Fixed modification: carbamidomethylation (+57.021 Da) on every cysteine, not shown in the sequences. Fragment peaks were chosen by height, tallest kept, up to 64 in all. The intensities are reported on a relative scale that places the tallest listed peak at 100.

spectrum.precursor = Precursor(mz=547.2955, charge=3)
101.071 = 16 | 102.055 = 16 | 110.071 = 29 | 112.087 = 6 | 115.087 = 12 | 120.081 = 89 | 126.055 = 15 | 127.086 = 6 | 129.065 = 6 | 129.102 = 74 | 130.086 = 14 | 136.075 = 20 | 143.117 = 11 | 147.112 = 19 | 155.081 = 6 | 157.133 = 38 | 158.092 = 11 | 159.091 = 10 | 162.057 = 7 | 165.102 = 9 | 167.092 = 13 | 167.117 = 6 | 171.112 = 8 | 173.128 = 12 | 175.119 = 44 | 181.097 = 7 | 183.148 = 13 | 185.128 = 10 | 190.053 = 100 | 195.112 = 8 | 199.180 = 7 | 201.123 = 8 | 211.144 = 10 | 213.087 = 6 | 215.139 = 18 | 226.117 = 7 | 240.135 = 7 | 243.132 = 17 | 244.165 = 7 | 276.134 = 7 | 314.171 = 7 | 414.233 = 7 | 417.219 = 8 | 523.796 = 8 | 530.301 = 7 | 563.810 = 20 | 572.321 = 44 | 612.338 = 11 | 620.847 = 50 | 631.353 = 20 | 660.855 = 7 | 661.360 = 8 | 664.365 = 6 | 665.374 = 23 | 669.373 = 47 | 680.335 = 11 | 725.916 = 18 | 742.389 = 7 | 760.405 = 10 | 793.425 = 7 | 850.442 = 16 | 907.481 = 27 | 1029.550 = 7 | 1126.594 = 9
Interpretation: [Acetyl]-M[Oxidation]LPPPPRQPPPQAR, 0.99
Precursor mass error: -1.1 ppm
Backbone bonds with an ion: 8 of 13
Protein match: MARVEL domain-containing protein 1 (MARVELD1, Q9BSK0)
Location: 1-14
Species: Homo sapiens
Stretches of unproven order: P6-R7, P9-A13
Peak assignments: immonium Q = 101.071 | immonium R-17 = 112.087 | y1-17 = 158.092 | a1 = 162.057 | y1 = 175.119 | b1 = 190.053 | y11^3+ = 414.233 | y9^2+ = 523.796 | y10-17^2+ = 563.810 | y10^2+ = 572.321 | y11-17^2+ = 612.338 | y11^2+ = 620.847 | y12-17^2+ = 660.855 | y12-17^2+ 13C = 661.360 | y6 = 665.374 | y12^2+ = 669.373 | y13^2+ = 725.916 | y7 = 793.425 | y9-17 = 1029.550

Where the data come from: The origin of the sample is Homo sapiens. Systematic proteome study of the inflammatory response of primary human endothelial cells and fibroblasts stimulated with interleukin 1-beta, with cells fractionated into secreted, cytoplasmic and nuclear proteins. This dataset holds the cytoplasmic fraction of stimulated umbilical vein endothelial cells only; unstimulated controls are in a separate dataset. Sample conditions: strain: HUVEC (primary human umbilical vein endothelial cells); material: endothelial cells; treatment: interleukin 1-beta; extract: cytoplasmic fraction; method: Q Exactive, data-dependent acquisition, label-free. Protease: trypsin. MS/MS fragmentation: HCD.